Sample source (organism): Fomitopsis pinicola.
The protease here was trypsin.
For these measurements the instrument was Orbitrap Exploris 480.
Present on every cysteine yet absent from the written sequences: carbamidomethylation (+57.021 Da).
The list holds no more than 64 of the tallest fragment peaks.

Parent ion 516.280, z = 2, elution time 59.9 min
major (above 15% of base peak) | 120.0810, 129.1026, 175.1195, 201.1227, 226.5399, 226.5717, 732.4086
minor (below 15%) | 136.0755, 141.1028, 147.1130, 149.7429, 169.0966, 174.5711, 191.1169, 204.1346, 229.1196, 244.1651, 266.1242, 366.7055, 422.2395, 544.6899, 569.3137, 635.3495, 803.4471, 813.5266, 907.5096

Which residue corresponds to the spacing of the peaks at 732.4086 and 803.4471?
Measured gap 71.0385 versus residue mass 71.0371: a match to alanine (A).

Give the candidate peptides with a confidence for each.
  DIAPAFIER - 99%

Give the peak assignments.
immonium F (120.08); a2+ (201.12); y1+ (175.12); y6+ (732.41); b2+ (229.12); y7+ (803.45); y6++ (366.71); y5+ (635.35)

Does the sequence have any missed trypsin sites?
There are none.

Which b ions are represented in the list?
b2.

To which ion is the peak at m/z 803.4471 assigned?
m/z 803.4471, ion y7+, the last 7 residues (APAFIER), charge 1+.